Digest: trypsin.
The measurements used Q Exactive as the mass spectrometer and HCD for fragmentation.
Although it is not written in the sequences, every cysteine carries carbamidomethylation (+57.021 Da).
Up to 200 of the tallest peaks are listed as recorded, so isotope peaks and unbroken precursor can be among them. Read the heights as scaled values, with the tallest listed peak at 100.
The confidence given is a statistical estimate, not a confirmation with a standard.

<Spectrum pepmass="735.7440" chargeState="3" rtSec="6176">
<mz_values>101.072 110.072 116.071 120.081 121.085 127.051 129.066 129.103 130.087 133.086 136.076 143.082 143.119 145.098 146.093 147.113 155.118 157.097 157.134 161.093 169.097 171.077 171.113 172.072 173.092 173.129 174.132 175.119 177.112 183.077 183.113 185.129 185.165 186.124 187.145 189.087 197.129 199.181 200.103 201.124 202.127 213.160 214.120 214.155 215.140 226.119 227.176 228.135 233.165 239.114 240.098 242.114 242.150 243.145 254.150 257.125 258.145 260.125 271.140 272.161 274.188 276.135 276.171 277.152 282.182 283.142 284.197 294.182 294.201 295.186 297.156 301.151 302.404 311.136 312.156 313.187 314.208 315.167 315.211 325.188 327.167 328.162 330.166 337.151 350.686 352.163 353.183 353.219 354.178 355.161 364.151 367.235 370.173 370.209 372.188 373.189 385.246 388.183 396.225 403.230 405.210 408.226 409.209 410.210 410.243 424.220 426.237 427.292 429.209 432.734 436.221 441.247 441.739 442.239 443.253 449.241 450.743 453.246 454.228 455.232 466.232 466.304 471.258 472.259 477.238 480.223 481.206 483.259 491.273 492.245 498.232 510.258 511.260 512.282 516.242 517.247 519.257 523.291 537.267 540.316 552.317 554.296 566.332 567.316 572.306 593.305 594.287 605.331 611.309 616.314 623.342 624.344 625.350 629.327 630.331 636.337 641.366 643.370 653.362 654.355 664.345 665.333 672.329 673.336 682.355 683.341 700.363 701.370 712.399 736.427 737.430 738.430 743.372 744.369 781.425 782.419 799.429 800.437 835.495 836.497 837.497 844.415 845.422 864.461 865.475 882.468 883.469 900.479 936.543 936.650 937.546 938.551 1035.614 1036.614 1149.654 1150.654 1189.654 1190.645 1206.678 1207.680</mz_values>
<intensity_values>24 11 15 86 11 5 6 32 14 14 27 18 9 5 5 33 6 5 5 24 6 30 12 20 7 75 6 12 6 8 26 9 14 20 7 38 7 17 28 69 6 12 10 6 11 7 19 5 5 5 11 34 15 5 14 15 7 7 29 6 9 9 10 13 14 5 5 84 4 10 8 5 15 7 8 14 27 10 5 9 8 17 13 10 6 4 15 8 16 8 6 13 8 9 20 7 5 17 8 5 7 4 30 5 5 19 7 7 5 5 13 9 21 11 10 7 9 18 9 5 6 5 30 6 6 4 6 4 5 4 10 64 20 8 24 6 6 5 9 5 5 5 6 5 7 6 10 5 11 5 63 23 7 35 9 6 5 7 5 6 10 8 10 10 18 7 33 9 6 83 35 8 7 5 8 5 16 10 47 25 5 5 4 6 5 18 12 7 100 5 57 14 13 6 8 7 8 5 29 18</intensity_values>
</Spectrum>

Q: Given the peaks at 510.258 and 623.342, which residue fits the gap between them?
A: The observed gap, 113.084, agrees with the residue mass of leucine or isoleucine (L/I), 113.084.

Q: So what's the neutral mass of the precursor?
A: 2204.210 Da [(m/z − 1.00728) × 3].

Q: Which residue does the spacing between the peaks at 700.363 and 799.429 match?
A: The gap amounts to 99.066; the matching residue is valine (V) at residue mass 99.068.

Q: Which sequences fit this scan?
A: STAQQLAVTVGNVTVIITDFK (99%)

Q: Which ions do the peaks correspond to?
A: 147.113: y1; 294.182: y2; 409.209: y3; 510.258: y4; 623.342: y5; 835.495: y7; 936.543: y8; 1035.614: y9; 1149.654: y10; 1206.678: y11; 189.087: b2; 260.125: b3; 388.183: b4; 516.242: b5; 629.327: b6; 700.363: b7; 799.429: b8; 900.479: b9; 129.103: y1-H2O; 130.087: y1-NH3; 276.171: y2-H2O; 277.152: y2-NH3; 492.245: y4-H2O; 605.331: y5-H2O; 1189.654: y11-NH3; 171.077: b2-H2O; 242.114: b3-H2O; 370.173: b4-H2O; 498.232: b5-H2O; 682.355: b7-H2O; 683.341: b7-NH3; 781.425: b8-H2O; 882.468: b9-H2O; 161.093: a2; 143.119: internal AV-CO; 145.098: internal TA-CO; 157.097: internal VG; 157.134: internal LA-CO; 171.113: internal AV; 172.072: internal GN; 173.092: internal TA; 173.129: internal VT-CO; 183.113: internal VT-H2O; 185.129: internal LA; 185.165: internal VI-CO; 186.124: internal NV-CO; 187.145: internal IT-CO; 197.129: internal IT-H2O; 199.181: internal II-CO; 200.103: internal AQ; 201.124: internal VT; 213.160: internal VI; 214.120: internal NV; 214.155: internal QL-CO; 215.140: internal IT; 227.176: internal II; 242.150: internal QL; 254.150: internal AVT-H2O; 257.125: internal QQ; 258.145: internal TVG; 271.140: internal VGN; 272.161: internal AVT; 283.142: internal TAQ-H2O; 284.197: internal LAV; 297.156: internal NVT-H2O; 301.151: internal TAQ; 312.156: internal ITD-H2O; 313.187: internal QLA; 314.208: internal TVI; 315.167: internal NVT; 328.162: internal AQQ; 330.166: internal ITD; 364.151: internal TDF; 370.209: internal QQL; 372.188: internal TVGN; 385.246: internal LAVT; 427.292: internal TVII; 429.209: internal TAQQ; 441.247: internal AQQL; 443.253: internal IITD; 477.238: internal ITDF; 101.072: imm Q; 120.081: imm F; 121.085: imm F+i; 174.132: internal VT-CO+i; 202.127: internal VT+i; 295.186: y2+i; 315.211: internal TVI+i; 373.189: internal TVGN+i; 410.210: y3+i; 511.260: y4+i; 517.247: b5+i; 624.344: y5+i; 625.350: y5+2i; 630.331: b6+i; 701.370: b7+i; 800.437: b8+i; 836.497: y7+i; 837.497: y7+2i; 883.469: b9-H2O+i; 937.546: y8+i; 938.551: y8+2i; 1036.614: y9+i; 1150.654: y10+i; 1207.680: y11+i

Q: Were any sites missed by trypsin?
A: None were missed.

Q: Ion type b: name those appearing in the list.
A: b2, b3, b4, b5, b6, b7, b8 and b9.

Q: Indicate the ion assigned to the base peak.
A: That's y8 at m/z 936.543, in other words the last 8 residues (TVIITDFK), charge 1+.